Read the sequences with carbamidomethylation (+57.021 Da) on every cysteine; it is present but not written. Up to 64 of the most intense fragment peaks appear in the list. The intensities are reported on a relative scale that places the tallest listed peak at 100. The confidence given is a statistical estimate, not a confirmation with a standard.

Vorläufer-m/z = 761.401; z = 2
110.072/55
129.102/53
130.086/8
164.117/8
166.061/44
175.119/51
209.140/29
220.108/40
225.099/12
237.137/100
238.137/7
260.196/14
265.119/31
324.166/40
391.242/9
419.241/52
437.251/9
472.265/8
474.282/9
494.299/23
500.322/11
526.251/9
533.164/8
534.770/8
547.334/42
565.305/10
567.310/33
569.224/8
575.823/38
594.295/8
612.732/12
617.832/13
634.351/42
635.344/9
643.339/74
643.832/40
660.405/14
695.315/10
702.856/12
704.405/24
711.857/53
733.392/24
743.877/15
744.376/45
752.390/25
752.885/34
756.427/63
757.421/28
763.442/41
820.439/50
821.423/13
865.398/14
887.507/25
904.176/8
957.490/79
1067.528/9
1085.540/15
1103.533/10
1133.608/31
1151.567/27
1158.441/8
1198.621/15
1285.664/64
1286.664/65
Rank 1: VHSLQHSGEKPFR (99%)
Monoisotopic mass: 1520.7848 Da | Backbone bonds with an ion: 10 of 12 | Neutral mass: 1520.787 Da
Ions assigned: b2 237.137 | y8 957.490 | y11^2 643.339 | y11 iso1 1286.664 | y11 1285.664 | H immonium 110.072 | y12^2 711.857 | y3 419.241 | y1 175.119 | y7 820.439 | y4 547.334 | b3 324.166 | p-NH3^2 752.885 | a2 209.140 | p-H2O^2 752.390 | y6 733.392 | y10 1198.621 | y9 1085.540 | y12-H2O^2 702.856 | internal HS 225.099 | b5 565.305 | y9-H2O 1067.528 | b4 437.251 | y9-NH3^2 534.770

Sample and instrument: Species: Homo sapiens. The sample: material: peripheral blood mononuclear cell nuclear extract; treatment: none (nuclear proteome); extract: nuclear extract, FASP digest; method: label-free, SAX fractionation; fraction: SAX pH 11. Proteins were proteolysed with trypsin. The technique used to fragment the peptides was HCD.